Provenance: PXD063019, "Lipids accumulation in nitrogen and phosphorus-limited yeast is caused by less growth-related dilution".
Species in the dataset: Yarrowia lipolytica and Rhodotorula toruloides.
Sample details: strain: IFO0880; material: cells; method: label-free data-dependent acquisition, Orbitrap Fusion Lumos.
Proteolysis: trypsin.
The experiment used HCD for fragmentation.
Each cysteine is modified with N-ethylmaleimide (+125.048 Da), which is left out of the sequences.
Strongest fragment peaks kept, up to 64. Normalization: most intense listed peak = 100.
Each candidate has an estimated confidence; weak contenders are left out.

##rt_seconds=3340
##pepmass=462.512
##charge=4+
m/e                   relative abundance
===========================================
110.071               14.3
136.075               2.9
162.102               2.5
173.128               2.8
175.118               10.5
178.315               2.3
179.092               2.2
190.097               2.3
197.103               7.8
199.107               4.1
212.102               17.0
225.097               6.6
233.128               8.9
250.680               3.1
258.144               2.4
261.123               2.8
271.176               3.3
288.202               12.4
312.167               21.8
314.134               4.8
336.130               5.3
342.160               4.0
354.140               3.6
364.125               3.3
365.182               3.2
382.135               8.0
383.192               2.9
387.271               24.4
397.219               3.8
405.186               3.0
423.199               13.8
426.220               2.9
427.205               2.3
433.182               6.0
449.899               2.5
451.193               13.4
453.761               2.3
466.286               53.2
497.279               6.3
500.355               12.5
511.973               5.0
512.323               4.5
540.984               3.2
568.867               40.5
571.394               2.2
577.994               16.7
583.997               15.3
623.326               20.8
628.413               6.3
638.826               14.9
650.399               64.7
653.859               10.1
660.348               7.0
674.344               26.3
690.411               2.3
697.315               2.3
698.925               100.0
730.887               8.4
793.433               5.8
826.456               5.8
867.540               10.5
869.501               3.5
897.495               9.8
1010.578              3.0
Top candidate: PESHPYIRPAAGALVLR
Conf.: secure
Elemental formula: C84H135N25O22; Theoretical neutral mass: 1846.0214 Da; Explained intensity: 75%; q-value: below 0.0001; Source protein: Large ribosomal subunit protein mL49 (FGENESH: predicted gene_5.100, A0A0K3CAB0); Position in protein: 124-140; Organism: Rhodotorula toruloides; Neutral mass: 1846.019 Da; Peptide ends: one end was not made by the enzyme; Stretches of unproven order: P9-A11
Peak annotations:
- y(13)++, 698.925
- y(12)++, 650.399
- y(13)+++, 466.286
- y(11)++, 568.867
- b(13)++, 674.344
- y(3), 387.271
- y(16)+++, 583.997
- b(12)++, 638.826
- imm(H), 110.071
- a(4), 423.199
- b(4), 451.193
- y(4), 500.355
- y(2), 288.202
- y(9), 867.540
- y(1), 175.118
- internal PY-CO, 233.128
- b(14)++, 730.887
- internal SH-CO, 197.103
- internal SH, 225.097
- y(6), 628.413
- b(4)-H2O, 433.182
- internal ESH-H2O, 336.130
- y(14)+++, 511.973
- b(3), 314.134
- y(10)++, 512.323
- a(2), 199.107
- internal ESH, 354.140
- y(2)-NH3, 271.176
- y(15)+++, 540.984
- y(4)++, 250.680
- b(12)+++, 426.220
- imm(Y), 136.075
- internal PY, 261.123
- b(13)+++, 449.899
- y(13)-NH3++, 690.411
- y(5), 571.394